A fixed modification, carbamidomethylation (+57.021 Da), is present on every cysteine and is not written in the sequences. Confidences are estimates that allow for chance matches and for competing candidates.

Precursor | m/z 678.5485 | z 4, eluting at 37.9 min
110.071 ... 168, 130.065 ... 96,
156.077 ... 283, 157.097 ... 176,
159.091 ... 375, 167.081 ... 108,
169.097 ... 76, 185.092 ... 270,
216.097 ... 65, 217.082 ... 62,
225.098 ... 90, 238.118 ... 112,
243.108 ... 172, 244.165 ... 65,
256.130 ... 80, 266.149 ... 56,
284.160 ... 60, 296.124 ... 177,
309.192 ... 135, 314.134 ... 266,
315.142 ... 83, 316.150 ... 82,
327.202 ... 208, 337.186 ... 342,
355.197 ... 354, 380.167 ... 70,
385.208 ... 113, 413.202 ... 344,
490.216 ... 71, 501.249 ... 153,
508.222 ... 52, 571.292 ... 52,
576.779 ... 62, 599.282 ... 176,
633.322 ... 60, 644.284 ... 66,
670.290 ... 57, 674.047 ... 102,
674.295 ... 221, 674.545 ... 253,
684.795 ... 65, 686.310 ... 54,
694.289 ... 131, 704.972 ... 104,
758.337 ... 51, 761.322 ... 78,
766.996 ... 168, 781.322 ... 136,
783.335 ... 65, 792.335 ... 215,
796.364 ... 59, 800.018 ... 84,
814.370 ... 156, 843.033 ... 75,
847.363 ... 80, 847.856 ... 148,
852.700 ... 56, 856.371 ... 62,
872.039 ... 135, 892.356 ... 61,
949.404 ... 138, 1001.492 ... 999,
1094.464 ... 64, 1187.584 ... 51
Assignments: 156.077: y1; 243.108: y2; 380.167: y3; 508.222: y4; 694.289: y6; 781.322: y7; 1094.464: y10; 684.795: y12²⁺; 792.335: y14²⁺; 856.371: y15²⁺; 949.404: y16²⁺; 704.972: y18³⁺; 766.996: y19³⁺; 800.018: y20³⁺; 843.033: y21³⁺; 872.039: y22³⁺; 185.092: b2; 314.134: b3; 413.202: b4; 599.282: b5; 686.310: b6; 814.370: b7; 644.284: b16³⁺; 852.700: b22³⁺; 225.098: y2-H2O; 490.216: y4-H2O; 892.356: y8-NH3; 783.335: y14-H2O²⁺; 847.363: y15-H2O²⁺; 847.856: y15-NH3²⁺; 167.081: b2-H2O; 296.124: b3-H2O; 796.364: b7-H2O; 157.097: a2; 385.208: a4; 674.047: prec-H2O⁴⁺; 674.295: prec-NH3⁴⁺; 216.097: SQ internal; 217.082: SE internal; 315.142: QW internal; 316.150: SEV internal; 110.071: immonium H; 159.091: immonium W; 674.545: prec-NH3⁴⁺ iso1
Likeliest peptide: PSEVWSQWQSQHHGQQSGEQHSH
P(correct): 0.99
Precursor mass error: -0.3 ppm; Cleavages seen: 17 of 22; Source protein: Aryl hydrocarbon receptor nuclear translocator 2 (ARNT2, Q9HBZ2); Location: 653-675; Species: Homo sapiens

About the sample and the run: The sample was taken from Homo sapiens. Peptides were fragmented with HCD.